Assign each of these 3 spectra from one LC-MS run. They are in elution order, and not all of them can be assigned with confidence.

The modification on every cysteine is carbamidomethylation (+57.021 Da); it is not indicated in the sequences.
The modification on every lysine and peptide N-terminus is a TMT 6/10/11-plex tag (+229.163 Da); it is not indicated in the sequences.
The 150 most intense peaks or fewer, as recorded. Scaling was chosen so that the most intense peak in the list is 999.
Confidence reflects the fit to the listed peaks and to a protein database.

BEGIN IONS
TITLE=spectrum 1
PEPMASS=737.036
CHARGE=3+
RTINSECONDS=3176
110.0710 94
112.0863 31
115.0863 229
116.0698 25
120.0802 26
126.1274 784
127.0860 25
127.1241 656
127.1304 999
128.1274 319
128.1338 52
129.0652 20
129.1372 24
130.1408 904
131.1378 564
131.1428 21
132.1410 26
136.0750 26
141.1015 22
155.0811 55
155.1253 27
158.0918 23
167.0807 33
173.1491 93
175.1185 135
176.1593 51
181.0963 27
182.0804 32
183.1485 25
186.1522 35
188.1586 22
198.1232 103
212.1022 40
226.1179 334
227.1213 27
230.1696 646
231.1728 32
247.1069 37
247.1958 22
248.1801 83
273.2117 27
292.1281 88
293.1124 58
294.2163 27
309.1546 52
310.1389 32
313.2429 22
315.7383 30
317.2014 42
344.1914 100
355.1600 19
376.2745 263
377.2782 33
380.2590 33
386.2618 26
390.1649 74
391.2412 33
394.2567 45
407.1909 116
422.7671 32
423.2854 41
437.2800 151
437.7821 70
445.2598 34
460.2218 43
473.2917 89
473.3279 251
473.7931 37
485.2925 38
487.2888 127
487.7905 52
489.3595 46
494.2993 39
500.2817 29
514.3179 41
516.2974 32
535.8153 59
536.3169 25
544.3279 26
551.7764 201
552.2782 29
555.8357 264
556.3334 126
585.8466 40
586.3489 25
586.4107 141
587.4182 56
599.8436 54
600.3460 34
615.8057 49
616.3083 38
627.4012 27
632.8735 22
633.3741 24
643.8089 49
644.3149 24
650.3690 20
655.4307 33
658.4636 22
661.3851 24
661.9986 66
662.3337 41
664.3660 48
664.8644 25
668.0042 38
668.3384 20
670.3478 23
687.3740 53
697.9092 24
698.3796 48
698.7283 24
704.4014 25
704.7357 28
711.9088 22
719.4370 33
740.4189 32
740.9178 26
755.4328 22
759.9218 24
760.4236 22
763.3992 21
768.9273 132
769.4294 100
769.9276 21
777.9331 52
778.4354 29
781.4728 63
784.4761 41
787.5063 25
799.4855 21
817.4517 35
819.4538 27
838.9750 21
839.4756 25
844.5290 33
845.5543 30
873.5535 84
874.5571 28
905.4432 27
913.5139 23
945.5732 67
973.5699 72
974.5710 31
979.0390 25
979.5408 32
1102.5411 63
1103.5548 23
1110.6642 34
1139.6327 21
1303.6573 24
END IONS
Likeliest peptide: SQAKPGT[+79.9663]PGGTGGPAPQY
Assignment confidence: 0.90
Formula: C88[13C]8H152N23[15N]2O32P
Matched intensity: 56%
Source protein: Ephrin type-B receptor 4 (EPHB4, P54760)
Protein positions: 970-987
Peak assignments: 182.0804 [y1], 310.1389 [y2], 407.1909 [y3], 317.2014 [b1], 445.2598 [b2], 516.2974 [b3], 873.5535 [b4], 437.2800 [b4++], 514.3179 [b6++], 292.1281 [y2-H2O], 293.1124 [y2-NH3], 390.1649 [y3-NH3], 1110.6642 [b7-H3PO4], 555.8357 [b7-H3PO4++], 632.8735 [b9-H3PO4++], 661.3851 [b10-H3PO4++], 711.9088 [b11-H3PO4++], 740.4189 [b12-H3PO4++], 768.9273 [b13-H3PO4++], 817.4517 [b14-H3PO4++], 845.5543 [a4], 136.0750 [imm(Y)], 230.1696 [intact tag], 126.1274 [tag reporter], 127.1241 [tag reporter], 127.1304 [tag reporter], 128.1274 [tag reporter], 128.1338 [tag reporter], 129.1372 [tag reporter], 130.1408 [tag reporter], 131.1378 [tag reporter], 131.1428 [tag reporter], 132.1410 [tag reporter iso1], 231.1728 [intact tag iso1], 437.7821 [b4++ iso1], 556.3334 [b7-H3PO4++ iso1], 633.3741 [b9-H3PO4++ iso1], 740.9178 [b12-H3PO4++ iso1], 769.4294 [b13-H3PO4++ iso1], 769.9276 [b13-H3PO4++ iso2], 874.5571 [b4 iso1]

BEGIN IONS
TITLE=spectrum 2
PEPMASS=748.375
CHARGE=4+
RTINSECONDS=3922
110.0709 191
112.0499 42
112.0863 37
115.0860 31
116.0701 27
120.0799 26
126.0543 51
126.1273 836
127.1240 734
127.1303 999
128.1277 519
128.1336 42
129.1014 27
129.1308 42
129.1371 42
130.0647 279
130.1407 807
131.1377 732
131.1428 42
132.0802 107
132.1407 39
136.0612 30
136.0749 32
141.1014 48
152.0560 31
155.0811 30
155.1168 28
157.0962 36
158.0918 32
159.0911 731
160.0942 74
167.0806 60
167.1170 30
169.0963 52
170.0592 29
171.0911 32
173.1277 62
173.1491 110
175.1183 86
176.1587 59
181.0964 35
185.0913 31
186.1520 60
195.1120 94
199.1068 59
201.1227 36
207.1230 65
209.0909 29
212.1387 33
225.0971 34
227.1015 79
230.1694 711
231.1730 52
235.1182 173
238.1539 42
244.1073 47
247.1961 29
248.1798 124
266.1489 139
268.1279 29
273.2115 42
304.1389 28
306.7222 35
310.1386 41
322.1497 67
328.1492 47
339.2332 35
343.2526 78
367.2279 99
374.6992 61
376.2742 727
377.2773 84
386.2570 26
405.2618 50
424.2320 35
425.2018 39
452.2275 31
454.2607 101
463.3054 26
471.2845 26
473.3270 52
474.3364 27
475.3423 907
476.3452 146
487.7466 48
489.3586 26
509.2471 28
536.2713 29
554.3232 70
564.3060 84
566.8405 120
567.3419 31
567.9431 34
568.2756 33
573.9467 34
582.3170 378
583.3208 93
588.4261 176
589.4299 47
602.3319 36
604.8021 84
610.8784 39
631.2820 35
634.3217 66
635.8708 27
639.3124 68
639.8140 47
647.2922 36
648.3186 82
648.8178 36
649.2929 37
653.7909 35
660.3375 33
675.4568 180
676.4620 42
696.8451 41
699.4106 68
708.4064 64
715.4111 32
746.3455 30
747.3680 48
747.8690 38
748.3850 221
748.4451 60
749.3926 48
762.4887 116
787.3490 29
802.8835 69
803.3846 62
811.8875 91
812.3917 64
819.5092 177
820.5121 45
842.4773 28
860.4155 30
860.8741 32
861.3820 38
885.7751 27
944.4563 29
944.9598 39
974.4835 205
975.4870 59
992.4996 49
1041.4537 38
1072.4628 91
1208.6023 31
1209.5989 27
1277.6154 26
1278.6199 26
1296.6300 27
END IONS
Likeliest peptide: HSQPS[+79.9663]PEPHSPTEPPAWGSSIVK
Assignment confidence: 0.99
Formula: C125[13C]8H203N32[15N]2O42P
Matched intensity: 79%
Source protein: DENN domain-containing protein 4C (DENND4C, Q5VZ89)
Protein positions: 964-986
Peak assignments: 376.2742 [y1], 475.3423 [y2], 588.4261 [y3], 675.4568 [y4], 762.4887 [y5], 819.5092 [y6], 635.8708 [y10++], 367.2279 [b1], 454.2607 [b2], 582.3170 [b3], 1072.4628 [b7], 653.7909 [b9++], 860.8741 [b13++], 564.3060 [b3-H2O], 374.6992 [b5-H3PO4++], 974.4835 [b7-H3PO4], 487.7466 [b7-H3PO4++], 536.2713 [b8-H3PO4++], 1208.6023 [b9-H3PO4], 604.8021 [b9-H3PO4++], 648.3186 [b10-H3PO4++], 696.8451 [b11-H3PO4++], 787.3490 [b12-H2O++], 811.8875 [b13-H3PO4++], 860.4155 [b14-H3PO4++], 944.4563 [b16-H3PO4++], 339.2332 [a1], 554.3232 [a3], 141.1014 [int PA-CO], 157.0962 [int SP-CO], 167.0806 [int SP-H2O], 167.1170 [int PP-CO], 169.0963 [int PA], 173.1277 [int SI-CO], 181.0964 [int PT-H2O], 185.0913 [int SP], 195.1120 [int PP], 199.1068 [int PT], 201.1227 [int SI], 207.1230 [int PH-CO], 209.0909 [int PE-H2O], 225.0971 [int HS], 227.1015 [int PE], 235.1182 [int PH], 244.1073 [int WG], 266.1489 [int PPA], 304.1389 [int PHS-H2O], 310.1386 [int PTE-H2O], 322.1497 [int PHS], 328.1492 [int PTE], 425.2018 [int PTEP], 452.2275 [int PPAW], 509.2471 [int PPAWG], 649.2929 [int PHSPTE], 110.0709 [imm(H)], 159.0911 [imm(W)], 230.1694 [intact tag], 126.1273 [tag reporter], 127.1240 [tag reporter], 127.1303 [tag reporter], 128.1277 [tag reporter], 128.1336 [tag reporter], 129.1308 [tag reporter], 129.1371 [tag reporter], 130.1407 [tag reporter], 131.1377 [tag reporter], 131.1428 [tag reporter], 132.1407 [tag reporter iso1], 160.0942 [imm(W) iso1], 231.1730 [intact tag iso1], 377.2773 [y1 iso1], 476.3452 [y2 iso1], 583.3208 [b3 iso1], 589.4299 [y3 iso1], 648.8178 [b10-H3PO4++ iso1], 676.4620 [y4 iso1], 812.3917 [b13-H3PO4++ iso1], 820.5121 [y6 iso1], 861.3820 [b13++ iso1], 944.9598 [b16-H3PO4++ iso1], 975.4870 [b7-H3PO4 iso1], 1209.5989 [b9-H3PO4 iso1]

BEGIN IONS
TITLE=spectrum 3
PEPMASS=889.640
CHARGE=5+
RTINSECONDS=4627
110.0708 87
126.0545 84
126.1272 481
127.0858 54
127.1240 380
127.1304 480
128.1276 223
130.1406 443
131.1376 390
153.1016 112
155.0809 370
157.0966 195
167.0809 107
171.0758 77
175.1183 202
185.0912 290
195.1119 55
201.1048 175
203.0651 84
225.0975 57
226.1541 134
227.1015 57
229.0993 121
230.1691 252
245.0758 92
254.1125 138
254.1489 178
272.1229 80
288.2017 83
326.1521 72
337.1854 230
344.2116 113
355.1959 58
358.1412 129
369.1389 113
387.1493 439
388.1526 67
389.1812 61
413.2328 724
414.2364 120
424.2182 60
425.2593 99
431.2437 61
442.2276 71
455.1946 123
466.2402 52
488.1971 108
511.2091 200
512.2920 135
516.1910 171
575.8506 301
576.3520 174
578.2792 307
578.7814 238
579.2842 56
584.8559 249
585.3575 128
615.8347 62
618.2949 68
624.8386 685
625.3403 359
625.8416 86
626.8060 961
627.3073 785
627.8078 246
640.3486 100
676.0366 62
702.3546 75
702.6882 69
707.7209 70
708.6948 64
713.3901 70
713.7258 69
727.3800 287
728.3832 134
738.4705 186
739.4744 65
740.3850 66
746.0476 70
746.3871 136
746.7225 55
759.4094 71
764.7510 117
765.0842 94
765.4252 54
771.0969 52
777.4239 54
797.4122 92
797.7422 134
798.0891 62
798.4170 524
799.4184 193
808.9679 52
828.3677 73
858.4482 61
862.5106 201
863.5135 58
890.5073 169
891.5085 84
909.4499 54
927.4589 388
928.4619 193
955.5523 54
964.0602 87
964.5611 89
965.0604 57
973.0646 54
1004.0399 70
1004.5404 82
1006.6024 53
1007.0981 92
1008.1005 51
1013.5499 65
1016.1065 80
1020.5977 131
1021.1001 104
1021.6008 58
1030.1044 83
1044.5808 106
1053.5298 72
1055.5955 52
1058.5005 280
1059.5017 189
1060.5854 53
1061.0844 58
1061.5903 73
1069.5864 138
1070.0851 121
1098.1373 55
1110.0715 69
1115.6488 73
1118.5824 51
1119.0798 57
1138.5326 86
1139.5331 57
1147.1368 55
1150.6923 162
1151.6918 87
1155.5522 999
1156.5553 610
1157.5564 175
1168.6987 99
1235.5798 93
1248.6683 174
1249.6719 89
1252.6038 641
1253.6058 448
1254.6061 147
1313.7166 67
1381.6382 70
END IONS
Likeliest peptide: NS[+79.9663]PVTKT[+79.9663]PPRDLPTIPGVTSPSSDEPPMEASQSHLR
Assignment confidence: 0.50
Other possibilities: NS[+79.9663]PVT[+79.9663]KTPPRDLPTIPGVTSPSSDEPPMEASQSHLR - 0.10; NS[+79.9663]PVTKTPPRDLPT[+79.9663]IPGVTSPSSDEPPMEASQSHLR - 0.10; NS[+79.9663]PVTKTPPRDLPTIPGVTS[+79.9663]PSSDEPPMEASQSHLR - 0.05; something unlisted - 0.25
Peak assignments, assuming the first: 175.1183 [y1], 288.2017 [y2], 425.2593 [y3], 512.2920 [y4], 640.3486 [y5], 727.3800 [y6], 798.4170 [y7], 927.4589 [y8], 1058.5005 [y9], 1155.5522 [y10], 578.2792 [y10++], 1252.6038 [y11], 626.8060 [y11++], 1381.6382 [y12], 344.2116 [b1], 511.2091 [b2], 1118.5824 [b15++], 746.0476 [b15+++], 797.4122 [b17+++], 909.4499 [y8-H2O], 1138.5326 [y10-NH3], 1235.5798 [y11-NH3], 618.2949 [y11-NH3++], 413.2328 [b2-H3PO4], 1248.6683 [b7-H3PO4], 624.8386 [b7-H3PO4++], 1053.5298 [b14-NH3++], 1069.5864 [b15-H3PO4++], 1110.0715 [b15-NH3++], 127.0858 [int PG-CO], 155.0809 [int PG], 157.0966 [int GV], 167.0809 [int SP-H2O], 185.0912 [int SP], 195.1119 [int PP], 201.1048 [int PM-CO], 203.0651 [int SD], 225.0975 [int SH], 227.1015 [int EP], 229.0993 [int PM], 245.0758 [int DE], 254.1125 [int SPS-H2O], 254.1489 [int PGV], 272.1229 [int SPS], 326.1521 [int PPM], 355.1959 [int PGVT], 358.1412 [int PME], 387.1493 [int PSSD], 442.2276 [int PGVTS], 455.1946 [int EPPM], 466.2402 [int PPRD], 516.1910 [int PSSDE], 110.0708 [imm(H)], 230.1691 [intact tag], 126.1272 [tag reporter], 127.1240 [tag reporter], 127.1304 [tag reporter], 128.1276 [tag reporter], 130.1406 [tag reporter], 131.1376 [tag reporter], 388.1526 [int PSSD iso1], 414.2364 [b2-H3PO4 iso1], 578.7814 [y10++ iso1], 579.2842 [y10++ iso2], 625.3403 [b7-H3PO4++ iso1], 625.8416 [b7-H3PO4++ iso2], 627.3073 [y11++ iso1], 627.8078 [y11++ iso2], 728.3832 [y6 iso1], 746.3871 [b15+++ iso1], 746.7225 [b15+++ iso2], 797.7422 [b17+++ iso1], 799.4184 [y7 iso1], 928.4619 [y8 iso1], 1059.5017 [y9 iso1], 1070.0851 [b15-H3PO4++ iso1], 1119.0798 [b15++ iso1], 1139.5331 [y10-NH3 iso1], 1156.5553 [y10 iso1], 1157.5564 [y10 iso2], 1249.6719 [b7-H3PO4 iso1], 1253.6058 [y11 iso1], 1254.6061 [y11 iso2]

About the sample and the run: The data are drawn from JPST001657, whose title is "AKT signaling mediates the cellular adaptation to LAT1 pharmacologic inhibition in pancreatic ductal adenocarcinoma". Sample organism: Homo sapiens. The enzyme used for digestion was trypsin. Mass spectrometer used: Q Exactive.